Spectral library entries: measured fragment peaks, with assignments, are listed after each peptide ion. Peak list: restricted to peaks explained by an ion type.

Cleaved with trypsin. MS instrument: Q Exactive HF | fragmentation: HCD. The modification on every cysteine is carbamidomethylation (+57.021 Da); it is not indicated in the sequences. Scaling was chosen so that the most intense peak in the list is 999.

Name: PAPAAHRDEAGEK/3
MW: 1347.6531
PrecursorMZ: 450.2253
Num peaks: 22
110.071 23 immonium H
129.102 159 y1-H2O
130.086 76 y1-NH3
141.102 671 a2
147.113 141 y1
169.097 373 b2
240.134 27 internal-APA
258.146 21 y2-H2O
276.154 17 y2
333.177 25 y3
394.196 237 y11^3+
404.213 65 y4
471.225 16 y8^2+
506.743 110 y9^2+
533.264 13 y5
542.264 147 y10^2+
581.781 78 y11-H2O^2+
590.789 999 y11^2+
626.307 196 y12^2+
941.449 21 y8
1012.491 24 y9
1083.511 19 y10
Estimated confidence: 99%

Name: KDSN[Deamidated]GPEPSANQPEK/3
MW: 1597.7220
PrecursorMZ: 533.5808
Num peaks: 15
129.102 166 y1-H2O
227.102 325 b2-NH3
300.634 138 b6^2+
373.208 487 y3
428.177 110 b4-H2O
435.720 815 y8^2+
446.188 132 b4
485.199 127 b5-H2O
503.208 999 b5
615.307 128 y5
686.344 205 y6
729.308 581 b7
773.381 509 y7
852.418 192 y8-H2O
870.434 753 y8
Estimated confidence: 98%

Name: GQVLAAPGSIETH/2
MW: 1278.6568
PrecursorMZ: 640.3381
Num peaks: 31
101.071 132 immonium Q
156.076 35 y1
169.061 166 b2-NH3
185.165 41 internal-VL-CO
186.087 999 b2
213.160 95 internal-VL
215.139 192 internal-IE-CO
226.118 34 internal-APG
240.135 33 internal-AAP
243.135 35 internal-IE
257.124 214 y2
284.196 94 internal-VLA
285.156 591 b3
353.216 34 internal-LAAP
370.680 49 y7^2+
386.165 138 y3
398.241 96 b4
452.252 39 b5-NH3
469.276 83 b5
484.241 83 internal-PGSIE
499.252 34 y4
540.316 46 b6
585.286 99 internal-PGSIET
643.305 86 y6
722.344 46 y7-H2O
740.358 929 y7
793.377 44 y8-H2O
811.395 307 y8
882.431 343 y9
995.521 217 y10
1094.578 45 y11
Estimated confidence: 99%